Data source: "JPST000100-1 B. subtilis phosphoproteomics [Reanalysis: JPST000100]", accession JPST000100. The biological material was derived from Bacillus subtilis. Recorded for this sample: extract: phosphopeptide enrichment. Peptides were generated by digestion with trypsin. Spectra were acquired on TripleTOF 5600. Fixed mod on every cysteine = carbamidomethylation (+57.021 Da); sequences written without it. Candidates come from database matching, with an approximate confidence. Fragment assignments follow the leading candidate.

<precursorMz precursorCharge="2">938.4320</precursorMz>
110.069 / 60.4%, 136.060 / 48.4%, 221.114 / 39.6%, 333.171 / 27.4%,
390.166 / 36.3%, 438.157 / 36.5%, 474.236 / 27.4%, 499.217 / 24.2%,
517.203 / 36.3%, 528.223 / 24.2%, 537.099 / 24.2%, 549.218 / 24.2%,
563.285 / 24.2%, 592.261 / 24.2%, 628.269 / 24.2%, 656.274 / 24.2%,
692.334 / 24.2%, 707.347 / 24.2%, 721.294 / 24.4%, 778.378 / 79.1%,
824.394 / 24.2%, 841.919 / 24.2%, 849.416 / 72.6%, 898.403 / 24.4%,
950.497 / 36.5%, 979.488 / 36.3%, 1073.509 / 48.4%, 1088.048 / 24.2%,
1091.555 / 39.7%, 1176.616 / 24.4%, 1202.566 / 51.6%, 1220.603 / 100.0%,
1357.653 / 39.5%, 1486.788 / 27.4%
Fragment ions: y5 (563.285) | y7 +SQ (778.378) | y8 +A (849.416) | y10 +LE (1091.555) | y11 +E (1220.603) | y12 +H (1357.653) | b5 (656.274) | b7 +EL (898.403) | y11-H2O (1202.566)
Leading candidate: EM[Oxidation]LEHELEASQTEGTR (fairly high)
Modifications: oxidation on M2
Theoretical neutral mass: 1874.8316 Da
Mass error: +9.5 ppm
Explained intensity: 37%
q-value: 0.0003
Source protein: Probable 6-phospho-beta-glucosidase (licH, P46320)
Protein positions: 265-280
Precursor neutral mass: 1874.849 Da
Order not fixed by the main ion series: E1-E4, S10-Q11, T12-R16